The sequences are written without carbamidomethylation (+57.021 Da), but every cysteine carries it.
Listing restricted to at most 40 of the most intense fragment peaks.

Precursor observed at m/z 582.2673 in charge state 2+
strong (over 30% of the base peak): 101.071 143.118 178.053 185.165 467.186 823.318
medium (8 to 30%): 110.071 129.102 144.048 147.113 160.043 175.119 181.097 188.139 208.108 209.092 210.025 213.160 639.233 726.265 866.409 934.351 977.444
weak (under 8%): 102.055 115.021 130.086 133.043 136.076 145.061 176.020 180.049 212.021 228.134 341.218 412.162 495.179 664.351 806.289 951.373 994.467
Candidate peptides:
- LVQPSGSCCR [99%]
Monoisotopic mass: 1162.5223 Da | Matched intensity: 48% | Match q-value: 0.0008 | Precursor neutral mass: 1162.520 Da
Assigned peaks: 101.071 = imm(Q), 133.043 = imm(C(cam)), 175.119 = y1, 185.165 = a2, 213.160 = b2, 341.218 = b3, 412.162 = y7++, 467.186 = y8-H2O++, 495.179 = y3, 639.233 = y5, 726.265 = y6, 806.289 = y7-NH3, 823.318 = y7, 934.351 = y8-NH3, 951.373 = y8

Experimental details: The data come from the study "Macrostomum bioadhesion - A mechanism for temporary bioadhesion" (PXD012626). The sample comes from Macrostomum lignano. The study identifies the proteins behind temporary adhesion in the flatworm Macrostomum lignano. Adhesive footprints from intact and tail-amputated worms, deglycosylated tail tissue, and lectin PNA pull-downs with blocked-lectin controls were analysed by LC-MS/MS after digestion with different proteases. Sample details: strain: DV1; material: adhesive footprints. The digestion used trypsin. Note that the data were acquired on Q Exactive with HCD fragmentation.